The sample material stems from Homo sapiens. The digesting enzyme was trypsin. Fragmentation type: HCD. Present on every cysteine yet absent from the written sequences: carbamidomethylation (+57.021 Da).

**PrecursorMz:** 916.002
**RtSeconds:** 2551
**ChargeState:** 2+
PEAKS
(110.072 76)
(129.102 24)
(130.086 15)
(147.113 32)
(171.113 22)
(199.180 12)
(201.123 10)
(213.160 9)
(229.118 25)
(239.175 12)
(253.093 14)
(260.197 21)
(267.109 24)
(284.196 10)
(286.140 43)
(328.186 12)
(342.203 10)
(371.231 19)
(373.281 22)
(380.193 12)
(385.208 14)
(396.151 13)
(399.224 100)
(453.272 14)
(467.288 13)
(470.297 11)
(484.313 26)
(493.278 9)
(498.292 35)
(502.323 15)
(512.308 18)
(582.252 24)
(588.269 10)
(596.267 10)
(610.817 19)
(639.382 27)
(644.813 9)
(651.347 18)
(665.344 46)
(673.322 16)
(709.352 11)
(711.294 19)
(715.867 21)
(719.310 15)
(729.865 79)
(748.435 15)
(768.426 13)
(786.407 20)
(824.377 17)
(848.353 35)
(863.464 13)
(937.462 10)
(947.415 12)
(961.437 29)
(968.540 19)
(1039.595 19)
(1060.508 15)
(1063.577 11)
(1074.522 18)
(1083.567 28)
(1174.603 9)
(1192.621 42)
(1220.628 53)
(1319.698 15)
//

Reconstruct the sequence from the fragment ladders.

With m/z 916.002 and charge 2+, the precursor has a neutral mass of 1829.989 Da.

From the C-terminus, the y series, with water plus one proton (19.018) as its origin:
y1 147.113: +128.095 = K
y2 260.197: +113.084 = L/I
y3 373.281: +113.084 = L/I
y4 502.323: +129.042 = E
y5 639.382: +137.059 = H
y6 768.426: +129.044 = E
y8 968.540: +200.114 = a gap, perhaps L/I + S, or T + V
y9 1083.567: +115.027 = D
y10 1220.628: +137.061 = H
y11 1319.698: +99.070 = V
From the last y ion to the whole peptide (MH+): 511.30 = unidentified residues

Starting from a proton (1.007), the b series reads from the N-terminus:
b2 171.113: +170.106 = a gap, perhaps A + V, or G + L/I
b3 284.196: +113.083 = L/I
b4 399.224: +115.028 = D
b5 512.308: +113.084 = L/I
b7 748.435: +236.127 = a gap, perhaps H + V
b8 863.464: +115.029 = D
b10 1063.577: +200.113 = a gap, perhaps L/I + S, or T + V
b11 1192.621: +129.044 = E

That gives [170.106]LDLVHD[200.113]EHELLK; these steps do not settle the rest. Mass does not tell L from I, so L stands for either.

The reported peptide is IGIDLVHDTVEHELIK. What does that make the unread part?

170.106: IG, 170.106 by calculation
200.113: TV, 200.116 by calculation
Total: 1829.989 Da calculated, 1829.989 Da from the precursor.

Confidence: almost certain
Identified fragments: y(1) = 147.113 | y(2) = 260.197 | y(3) = 373.281 | y(4) = 502.323 | y(5) = 639.382 | y(6) = 768.426 | y(8) = 968.540 | y(9) = 1083.567 | y(10) = 1220.628 | y(10) 2+ = 610.817 | y(11) = 1319.698 | b(2) = 171.113 | b(3) = 284.196 | b(4) = 399.224 | b(5) = 512.308 | b(7) = 748.435 | b(8) = 863.464 | b(10) = 1063.577 | b(11) = 1192.621 | b(12) 2+ = 665.344 | b(13) 2+ = 729.865 | b(14) 2+ = 786.407 | y(1)-H2O = 129.102 | y(1)-NH3 = 130.086 | y(4)-H2O = 484.313 | y(11)-H2O 2+ = 651.347 | b(11)-H2O = 1174.603 | a(4) = 371.231 | TV internal = 201.123 | LV internal = 213.160 | ID internal = 229.118 | HD internal = 253.093 | EH internal = 267.109 | GID internal = 286.140 | DLV internal = 328.186 | IDL internal = 342.203 | HEL internal = 380.193 | EHE internal = 396.151 | HELI internal = 493.278 | imm H = 110.072